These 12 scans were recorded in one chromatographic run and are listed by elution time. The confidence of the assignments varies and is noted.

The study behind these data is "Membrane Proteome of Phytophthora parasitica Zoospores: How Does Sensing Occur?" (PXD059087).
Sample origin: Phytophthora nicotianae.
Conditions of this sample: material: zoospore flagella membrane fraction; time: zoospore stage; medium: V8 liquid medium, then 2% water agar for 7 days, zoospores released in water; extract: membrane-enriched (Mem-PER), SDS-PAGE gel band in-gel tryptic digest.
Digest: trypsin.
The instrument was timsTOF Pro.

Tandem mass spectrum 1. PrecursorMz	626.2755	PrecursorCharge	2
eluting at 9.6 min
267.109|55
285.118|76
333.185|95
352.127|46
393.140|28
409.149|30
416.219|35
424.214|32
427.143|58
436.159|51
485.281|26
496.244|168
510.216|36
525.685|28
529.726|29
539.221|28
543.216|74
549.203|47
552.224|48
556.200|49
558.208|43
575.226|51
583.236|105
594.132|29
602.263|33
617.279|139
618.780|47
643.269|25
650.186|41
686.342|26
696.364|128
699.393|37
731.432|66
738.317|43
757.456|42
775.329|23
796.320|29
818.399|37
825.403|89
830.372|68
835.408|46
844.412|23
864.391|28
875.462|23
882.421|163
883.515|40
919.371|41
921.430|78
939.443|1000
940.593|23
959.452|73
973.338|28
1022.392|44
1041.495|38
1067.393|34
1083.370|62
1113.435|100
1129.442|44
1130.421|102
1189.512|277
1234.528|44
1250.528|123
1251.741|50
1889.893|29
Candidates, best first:
- GD[Dehydrated]GTGGESIYGEK - 50%
- GDGT[Dehydrated]GGESIYGEK - 35%
Observed mass: 1250.536 Da
Explained peaks, assuming the first:
- y9, 939.443
- y4, 496.244
- y8, 882.421
- precursor-H2O++, 617.279
- y6, 696.364
- y7, 825.403
- y9-H2O, 921.430
- b7, 556.200
- b5-H2O, 352.127
- b9-H2O, 738.317
- b10, 919.371
- b6-H2O, 409.149

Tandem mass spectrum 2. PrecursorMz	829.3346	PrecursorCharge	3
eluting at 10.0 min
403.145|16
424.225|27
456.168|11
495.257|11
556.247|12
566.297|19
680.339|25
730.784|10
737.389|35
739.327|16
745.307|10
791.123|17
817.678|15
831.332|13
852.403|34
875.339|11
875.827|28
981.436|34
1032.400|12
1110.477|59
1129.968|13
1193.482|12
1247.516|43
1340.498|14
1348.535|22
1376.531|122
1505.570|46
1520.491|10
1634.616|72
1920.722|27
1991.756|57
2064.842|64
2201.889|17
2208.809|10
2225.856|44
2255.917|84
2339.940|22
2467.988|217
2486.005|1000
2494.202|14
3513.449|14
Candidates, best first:
- TEGDAEKEEEEEEEDGNAAYNK - 99%
Formula: C99H148N26O49
Error: -2.8 ppm
Observed mass: 2484.982 Da
Order not fixed by the main ion series: T1-E2, G3-D4, A5-E12, N21-K22
Explained peaks:
- precursor, 2486.005
- b12, 1376.531
- y20, 2255.917
- b14, 1634.616
- y10, 1110.477
- b18, 1991.756
- b13, 1505.570
- b20, 2225.856
- y9, 981.436
- b17, 1920.722
- y3, 424.225
- y6, 680.339
- y5, 566.297
- b4, 403.145
- b15++, 875.339
- y4, 495.257
- b5-H2O, 456.168
- b20-NH3, 2208.809

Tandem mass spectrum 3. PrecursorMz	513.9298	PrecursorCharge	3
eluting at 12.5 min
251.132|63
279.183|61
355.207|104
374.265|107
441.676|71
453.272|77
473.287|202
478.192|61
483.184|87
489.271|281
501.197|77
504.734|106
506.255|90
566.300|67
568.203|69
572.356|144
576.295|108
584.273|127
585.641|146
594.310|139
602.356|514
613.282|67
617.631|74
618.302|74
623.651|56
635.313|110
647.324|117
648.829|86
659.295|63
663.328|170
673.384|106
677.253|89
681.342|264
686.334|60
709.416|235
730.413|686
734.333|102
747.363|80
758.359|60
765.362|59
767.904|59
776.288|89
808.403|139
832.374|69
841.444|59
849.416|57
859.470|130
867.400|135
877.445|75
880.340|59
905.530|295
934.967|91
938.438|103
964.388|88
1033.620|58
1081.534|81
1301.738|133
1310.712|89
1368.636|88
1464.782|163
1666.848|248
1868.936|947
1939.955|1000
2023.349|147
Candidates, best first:
- AHAIGSGSEGALNN[Deamidated]LK - 45%
- AHAIGSGSEGALN[Deamidated]NLK - 40%
Observed mass: 1538.768 Da
Explained peaks, assuming the first:
- y7, 730.413
- y5, 602.356
- y4, 489.271
- b8, 681.342
- b8-H2O, 663.328
- b7, 594.310
- b10, 867.400
- y8, 859.470
- b7-H2O, 576.295
- y6, 673.384
- b11, 938.438
- y8-H2O, 841.444

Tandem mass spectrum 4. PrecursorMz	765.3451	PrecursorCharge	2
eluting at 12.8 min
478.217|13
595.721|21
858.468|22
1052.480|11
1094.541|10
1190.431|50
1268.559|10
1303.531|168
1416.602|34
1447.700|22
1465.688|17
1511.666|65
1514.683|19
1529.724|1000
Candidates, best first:
- ILIGNKC[Trioxidation]DM[Oxidation]TDDK - 35%
Observed mass: 1528.676 Da
Explained peaks:
- y11, 1303.531
- y10, 1190.431
- y12, 1416.602
- y10++, 595.721
- y4, 478.217
- b9, 1052.480
- b11, 1268.559

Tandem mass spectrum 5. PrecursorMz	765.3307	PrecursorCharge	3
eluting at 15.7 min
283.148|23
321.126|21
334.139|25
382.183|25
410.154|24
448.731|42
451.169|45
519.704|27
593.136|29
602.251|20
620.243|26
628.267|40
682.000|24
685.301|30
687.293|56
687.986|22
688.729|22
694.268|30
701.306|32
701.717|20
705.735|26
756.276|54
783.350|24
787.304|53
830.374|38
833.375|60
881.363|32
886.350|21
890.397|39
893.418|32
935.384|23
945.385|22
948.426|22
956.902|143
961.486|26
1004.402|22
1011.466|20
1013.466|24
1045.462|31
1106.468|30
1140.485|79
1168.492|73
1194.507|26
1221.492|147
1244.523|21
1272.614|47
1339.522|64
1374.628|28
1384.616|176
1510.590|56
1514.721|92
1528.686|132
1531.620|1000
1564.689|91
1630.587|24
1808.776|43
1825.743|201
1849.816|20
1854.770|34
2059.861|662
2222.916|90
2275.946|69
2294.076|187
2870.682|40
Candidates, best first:
- AYFSC[Carbamidomethyl]TSAHTC[Propionamide]TGDGTGM[Oxidation]ALR - 40%
Observed mass: 2292.970 Da
Explained peaks:
- y19, 2059.861
- y17, 1825.743
- y18++, 956.902
- y15, 1564.689
- y20, 2222.916
- y11, 1168.492
- y16++, 833.375
- y19+++, 687.293
- b14++, 787.304
- y9, 893.418
- b3, 382.183

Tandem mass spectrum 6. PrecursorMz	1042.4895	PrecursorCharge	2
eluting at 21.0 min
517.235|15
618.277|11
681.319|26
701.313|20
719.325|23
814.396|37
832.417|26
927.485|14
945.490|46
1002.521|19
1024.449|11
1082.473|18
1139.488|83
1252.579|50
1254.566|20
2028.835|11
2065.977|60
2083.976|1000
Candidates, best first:
- ATESGATTIIGGGDTATC[Propionamide]C[Carbamidomethyl]VK - 35%
Observed mass: 2082.964 Da
Explained peaks:
- precursor, 2083.976
- y11, 1139.488
- y12, 1252.579
- b10, 945.490
- b9-H2O, 814.396
- y5, 681.319
- b9, 832.417
- b8, 719.325
- b8-H2O, 701.313
- b11, 1002.521
- y10, 1082.473
- b6, 517.235
- b10-H2O, 927.485
- b7, 618.277

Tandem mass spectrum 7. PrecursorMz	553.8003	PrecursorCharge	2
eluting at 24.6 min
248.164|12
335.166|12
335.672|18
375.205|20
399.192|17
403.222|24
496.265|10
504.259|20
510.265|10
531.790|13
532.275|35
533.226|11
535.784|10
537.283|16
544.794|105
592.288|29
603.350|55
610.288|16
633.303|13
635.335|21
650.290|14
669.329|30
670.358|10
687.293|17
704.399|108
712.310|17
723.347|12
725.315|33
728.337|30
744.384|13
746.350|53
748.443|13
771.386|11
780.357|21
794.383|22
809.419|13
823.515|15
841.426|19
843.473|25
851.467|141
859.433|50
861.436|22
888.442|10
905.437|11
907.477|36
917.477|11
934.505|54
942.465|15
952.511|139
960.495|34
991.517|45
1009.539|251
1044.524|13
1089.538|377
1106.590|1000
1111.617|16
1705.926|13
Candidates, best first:
- PGTFTNQITK - 99%
Formula: C49H79N13O16
Error: +8.4 ppm
Observed mass: 1105.586 Da
Order not fixed by the main ion series: N6-Q7
Explained peaks:
- precursor, 1106.590
- y9, 1009.539
- y7, 851.467
- y8, 952.511
- y6, 704.399
- precursor-H2O++, 544.794
- y5, 603.350
- y8-H2O, 934.505
- b7, 746.350
- b8, 859.433
- y9-H2O, 991.517
- b9, 960.495
- b7-H2O, 728.337
- b8-H2O, 841.426
- b9-H2O, 942.465
- y2, 248.164
- y9-H2O++, 496.265

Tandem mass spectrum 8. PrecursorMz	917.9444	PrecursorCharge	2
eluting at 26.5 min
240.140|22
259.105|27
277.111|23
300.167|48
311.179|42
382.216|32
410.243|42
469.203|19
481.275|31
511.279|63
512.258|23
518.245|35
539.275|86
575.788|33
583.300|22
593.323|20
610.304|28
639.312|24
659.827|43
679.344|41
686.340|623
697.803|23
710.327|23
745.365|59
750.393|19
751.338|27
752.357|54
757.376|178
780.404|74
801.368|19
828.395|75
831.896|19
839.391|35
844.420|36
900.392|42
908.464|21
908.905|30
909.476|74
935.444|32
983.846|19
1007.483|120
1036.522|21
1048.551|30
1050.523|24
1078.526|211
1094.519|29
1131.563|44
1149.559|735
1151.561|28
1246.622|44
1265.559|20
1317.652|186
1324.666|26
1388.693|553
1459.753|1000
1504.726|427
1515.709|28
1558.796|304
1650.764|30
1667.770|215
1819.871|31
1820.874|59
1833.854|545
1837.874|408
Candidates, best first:
- APAAEAPAADAAAAPAAAVEE - 90%
Formula: C78H123N21O30
Error: -0.1 ppm
Observed mass: 1833.874 Da
Order not fixed by the main ion series: A1-A3, E5-A6, P7-A8, D10-A12, A18-V19
Explained peaks:
- b14, 1149.559
- y7, 686.340
- b17, 1388.693
- b19, 1558.796
- b13, 1078.526
- b16, 1317.652
- y8, 757.376
- b12, 1007.483
- b14-H2O, 1131.563
- b15, 1246.622
- b4, 311.179
- int PAAAV, 410.243
- b8, 679.344
- y5, 518.245
- y15, 1324.666
- a13, 1050.523
- b3, 240.140
- b9, 750.393

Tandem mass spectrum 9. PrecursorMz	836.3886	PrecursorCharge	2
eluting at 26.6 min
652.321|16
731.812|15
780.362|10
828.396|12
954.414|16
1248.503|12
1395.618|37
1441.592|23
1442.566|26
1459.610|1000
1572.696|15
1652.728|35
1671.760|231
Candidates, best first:
- VIPNFM[Oxidation]C[Propionamide]QGGDFTR - 40%
Observed mass: 1670.763 Da
Explained peaks:
- y12, 1459.610
- precursor, 1671.760
- y12-CH4SO, 1395.618
- y12-NH3, 1442.566
- y12-H2O, 1441.592
- y8, 954.414
- y13, 1572.696
- y10, 1248.503
- y7, 780.362

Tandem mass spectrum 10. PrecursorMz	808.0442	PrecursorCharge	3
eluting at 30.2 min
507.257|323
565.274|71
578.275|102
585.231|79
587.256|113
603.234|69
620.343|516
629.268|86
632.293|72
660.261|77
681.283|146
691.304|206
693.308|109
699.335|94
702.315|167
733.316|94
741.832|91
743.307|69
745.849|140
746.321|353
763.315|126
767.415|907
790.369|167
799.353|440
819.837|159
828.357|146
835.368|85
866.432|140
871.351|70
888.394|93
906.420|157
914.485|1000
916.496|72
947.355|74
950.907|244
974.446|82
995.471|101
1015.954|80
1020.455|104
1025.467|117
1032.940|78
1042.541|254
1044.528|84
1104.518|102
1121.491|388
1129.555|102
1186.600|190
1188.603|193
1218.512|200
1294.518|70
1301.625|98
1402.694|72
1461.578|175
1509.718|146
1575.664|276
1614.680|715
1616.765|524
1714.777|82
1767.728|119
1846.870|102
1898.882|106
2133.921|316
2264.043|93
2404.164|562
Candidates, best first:
- GTLSM[Oxidation]ANSGANTN[Deamidated]GSQFFIC[Carbamidomethyl]TVK - 98%
Formula: C101H160N28O37S2
Error: +6.9 ppm
Observed mass: 2421.111 Da
Order not fixed by the main ion series: G1-T2, L3-N7, S8-G9, A10-N11, C20-K23
Explained peaks:
- y7, 914.485
- y6, 767.415
- y5, 620.343
- b12, 1121.491
- y4, 507.257
- y20-NH3, 2133.921
- y8, 1042.541
- b7, 691.304
- b13-H2O, 1218.512
- y10, 1186.600
- y18-H2O, 1898.882
- b11, 1020.455
- y9, 1129.555
- y11, 1301.625
- y21, 2264.043
- b10-H2O, 888.394
- b9, 835.368
- y16-NH3, 1714.777
- y12, 1402.694

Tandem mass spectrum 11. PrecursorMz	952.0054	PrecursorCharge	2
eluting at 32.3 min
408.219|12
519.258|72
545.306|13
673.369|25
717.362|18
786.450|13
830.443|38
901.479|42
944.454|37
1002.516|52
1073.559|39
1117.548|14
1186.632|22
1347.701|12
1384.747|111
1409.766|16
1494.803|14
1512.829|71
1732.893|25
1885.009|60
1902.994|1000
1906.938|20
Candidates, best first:
- AVGYQPTLATDLGALQER - 99%
Formula: C83H135N23O28
Error: +6.1 ppm
Observed mass: 1901.996 Da
Order not fixed by the main ion series: A1-V2, G3-Q5, P6-T7, G13-A14, L15-R18
Explained peaks:
- precursor, 1902.994
- y13, 1384.747
- b5, 519.258
- b10, 1002.516
- b9, 901.479
- y10, 1073.559
- b8, 830.443
- y16, 1732.893
- y6, 673.369
- y11, 1186.632
- b7, 717.362
- y14-H2O, 1494.803
- b11, 1117.548
- y7, 786.450
- y4, 545.306

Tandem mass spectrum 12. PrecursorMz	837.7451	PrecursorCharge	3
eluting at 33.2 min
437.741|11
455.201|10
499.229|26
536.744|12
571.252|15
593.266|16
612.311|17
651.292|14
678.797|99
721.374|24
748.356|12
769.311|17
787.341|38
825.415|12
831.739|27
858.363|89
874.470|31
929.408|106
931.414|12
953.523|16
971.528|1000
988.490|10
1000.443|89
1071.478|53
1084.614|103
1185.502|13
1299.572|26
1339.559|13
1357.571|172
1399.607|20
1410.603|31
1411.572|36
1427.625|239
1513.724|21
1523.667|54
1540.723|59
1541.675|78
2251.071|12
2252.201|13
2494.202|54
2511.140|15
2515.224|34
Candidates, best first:
- PYPNDEAAAAANNGAIPPDLSLMAK - 90%
Formula: C109H171N29O37S
Error: +0.9 ppm
Observed mass: 2510.213 Da
Order not fixed by the main ion series: P1-Y2, P3-A7, G14-A15, P18-K25
Explained peaks:
- y9, 971.528
- b15, 1427.625
- b9, 929.408
- y10, 1084.614
- b8, 858.363
- b10, 1000.443
- b16, 1540.723
- b16-NH3, 1523.667
- b11, 1071.478
- b7, 787.341
- y8, 874.470
- b15-NH3, 1410.603
- precursor-H2O+++, 831.739
- b13, 1299.572
- b7-H2O, 769.311
- y9-H2O, 953.523
- b14-NH3, 1339.559
- b12, 1185.502
- y23, 2251.071
- y8++, 437.741
- b4-NH3, 455.201